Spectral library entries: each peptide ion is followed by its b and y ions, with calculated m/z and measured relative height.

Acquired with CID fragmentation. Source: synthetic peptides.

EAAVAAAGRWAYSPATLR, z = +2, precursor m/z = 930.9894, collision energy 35
272.124 22 b3
288.203 30 y2
371.193 44 b4
389.251 46 y3
399.217 5 b9(2+)
442.230 76 b5
460.288 24 y4
513.267 45 b6
532.780 5 y9(2+)
557.341 167 y5
584.304 137 b7
609.307 19 b12(2+)
610.830 58 y10(2+)
639.341 53 y11(2+)
641.325 19 b8
644.373 184 y6
674.860 39 y12(2+)
710.378 106 y13(2+)
745.897 60 y14(2+)
797.426 183 b9
807.436 214 y7
843.934 6 b17(2+)
866.468 999 y17(2+)
878.473 237 y8
983.506 48 b10
1054.543 114 b11
1064.552 565 y9
1217.606 317 b12
1220.653 21 y10
1277.675 36 y11
1304.638 265 b13
1348.712 10 y12
1401.691 5 b14
1419.749 17 y13
1472.728 122 b15
1490.786 31 y14
1573.776 60 b16
1686.860 223 b17

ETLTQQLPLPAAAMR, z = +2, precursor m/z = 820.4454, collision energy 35
231.098 4 b2
306.159 17 y2
344.182 16 b3
365.207 10 y7(2+)
377.197 29 y3
413.734 19 y8(2+)
445.229 51 b4
448.234 73 y4
470.276 21 y9(2+)
519.271 30 y5
534.305 32 y10(2+)
573.288 44 b5
598.334 39 y11(2+)
616.324 353 y6
648.858 56 y12(2+)
701.346 85 b6
705.400 77 y13(2+)
729.408 90 y7
755.924 999 y14(2+)
814.430 12 b7
826.460 839 y8
911.483 11 b8
939.544 215 y9
1024.567 136 b9
1067.603 170 y10
1121.620 18 b10
1192.657 35 b11
1195.662 108 y11
1263.694 30 b12
1296.709 30 y12
1334.731 26 b13
1465.772 42 b14
1510.841 35 y14

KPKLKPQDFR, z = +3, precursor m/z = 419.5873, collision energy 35
175.119 39 y1
177.629 1 b3(2+)
219.111 1 y3(2+)
226.155 120 b2
283.140 2 y4(2+)
298.218 10 b5(2+)
322.187 963 y2
331.666 130 y5(2+)
354.250 11 b3
395.714 20 y6(2+)
410.774 41 b7(2+)
437.214 33 y3
452.256 38 y7(2+)
467.334 55 b4
468.287 467 b8(2+)
516.303 271 y8(2+)
564.830 999 y9(2+)
565.273 904 y4
595.429 43 b5
662.326 179 y5
692.482 11 b6
790.421 47 y6
820.540 1 b7
903.505 61 y7
935.567 1 b8
1031.600 1 y8

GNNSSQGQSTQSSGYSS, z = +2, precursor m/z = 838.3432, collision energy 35
286.115 15 b3
356.145 69 y3
373.147 68 b4
413.167 57 y4
460.179 52 b5
500.199 138 y5
587.231 549 y6
588.237 405 b6
645.259 74 b7
715.289 301 y7
773.317 646 b8
816.337 300 y8
860.349 169 b9
903.369 986 y9
961.397 148 b10
1031.428 74 y10
1088.449 772 y11
1089.456 999 b11
1176.488 190 b12
1216.508 222 y12
1263.520 242 b13
1303.540 212 y13
1320.541 187 b14
1390.572 56 y14
1483.604 208 b15

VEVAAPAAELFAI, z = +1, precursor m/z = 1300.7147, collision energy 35
399.224 5 b4
470.261 5 b5
567.314 10 b6
592.334 20 y5
638.351 15 b7
663.371 7 y6
709.388 38 b8
734.408 2 y7
831.461 259 y8
838.430 88 b9
902.498 115 y9
951.515 261 b10
973.535 54 y10
1072.604 109 y11
1098.583 722 b11
1169.620 999 b12
1201.646 9 y12